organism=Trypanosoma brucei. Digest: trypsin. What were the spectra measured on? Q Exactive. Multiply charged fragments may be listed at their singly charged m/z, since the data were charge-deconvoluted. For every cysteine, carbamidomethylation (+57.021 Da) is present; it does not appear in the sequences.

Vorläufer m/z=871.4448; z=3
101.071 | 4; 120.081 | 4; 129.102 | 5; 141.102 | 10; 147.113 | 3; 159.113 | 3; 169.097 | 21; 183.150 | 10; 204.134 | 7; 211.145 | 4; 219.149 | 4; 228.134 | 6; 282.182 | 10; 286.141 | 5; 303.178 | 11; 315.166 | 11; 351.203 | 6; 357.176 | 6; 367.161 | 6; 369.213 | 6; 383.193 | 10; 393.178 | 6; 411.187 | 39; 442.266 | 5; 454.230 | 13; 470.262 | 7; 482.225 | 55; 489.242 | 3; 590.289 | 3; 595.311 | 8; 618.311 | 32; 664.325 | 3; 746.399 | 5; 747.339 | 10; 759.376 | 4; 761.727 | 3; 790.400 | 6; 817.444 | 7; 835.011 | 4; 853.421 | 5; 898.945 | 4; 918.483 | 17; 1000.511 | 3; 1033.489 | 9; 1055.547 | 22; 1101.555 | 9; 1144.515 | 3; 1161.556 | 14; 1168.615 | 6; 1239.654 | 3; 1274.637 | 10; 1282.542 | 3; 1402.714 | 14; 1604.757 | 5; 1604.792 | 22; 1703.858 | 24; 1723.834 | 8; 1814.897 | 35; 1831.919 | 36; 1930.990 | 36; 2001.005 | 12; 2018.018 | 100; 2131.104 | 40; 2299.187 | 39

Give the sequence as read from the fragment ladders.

For the precursor at m/z 871.4448 in charge state 3+, the neutral mass is 2611.313 Da.

y series from the C-terminal end, starting value H2O + H+ (19.018):
y1 147.113: +128.095 = K
y2 204.134: +57.021 = G
y? 618.311: +414.177 = a gap of unknown composition
y? 746.399: +128.088 = K
y? 817.444: +71.045 = A
y? 918.483: +101.039 = T
y? 1055.547: +137.064 = H
y? 1168.615: +113.068 = L/I
y? 1239.654: +71.039 = A
y? 1402.714: +163.060 = Y
y? 1604.792: +202.078 = perhaps A + M, or D + S, or T + T (order unknown)
y? 1703.858: +99.066 = V
y? 1831.919: +128.061 = Q
y? 1930.990: +99.071 = V
y? 2018.018: +87.028 = S
y? 2131.104: +113.086 = L/I
y? 2299.187: +168.083 = perhaps A + P (order unknown)
Gap between the last y ion and the whole peptide (MH+): 313.13 = a gap of unknown composition

b series, read from the N-terminus, beginning at a proton (1.007):
b? 411.187: +410.180 = a gap of unknown composition
b? 482.225: +71.038 = A
b? 595.311: +113.086 = L/I

Given the precursor mass, the b ion at 411.187 and the y ion at 2299.187 break bonds that are 97.05 apart: P

Reading, N- to C-terminus: (313.13 Da)PALSVQV(202.078 Da)YALHTAK(414.177 Da)GK (unresolved stretches are given as masses). L is written for L/I.

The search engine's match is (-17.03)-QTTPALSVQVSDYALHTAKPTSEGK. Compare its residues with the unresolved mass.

Gap 313.13 -> (-17.03)-QTT (313.127)
Gap 202.078 -> SD (202.059)
Gap 414.177 -> PTSE (414.175)
Calculated mass 2611.313 Da; observed 2611.313 Da.

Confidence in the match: 99%
Peak annotations: 101.071 [immonium Q] | 129.102 [y1-H2O] | 141.102 [int(PA-CO)] | 147.113 [y1] | 169.097 [int(PA)] | 204.134 [y2] | 228.134 [int(VQ)] | 282.182 [int(PAL)] | 286.141 [a3] | 315.166 [y3-H2O] | 369.213 [int(PALS)] | 383.193 [a4] | 393.178 [b4-H2O] | 411.187 [b4] | 454.230 [a5] | 482.225 [b5] | 595.311 [b6] | 618.311 [y6] | 664.325 [b7-H2O] | 746.399 [y7] | 759.376 [y14(2+)] | 817.444 [y8] | 918.483 [y9] | 1000.511 [y19-H2O(2+)] | 1055.547 [y10] | 1168.615 [y11] | 1239.654 [y12] | 1402.714 [y13] | 1604.792 [y15] | 1703.858 [y16] | 1814.897 [y17-NH3] | 1831.919 [y17] | 1930.990 [y18] | 2001.005 [y19-NH3] | 2018.018 [y19] | 2131.104 [y20] | 2299.187 [y22]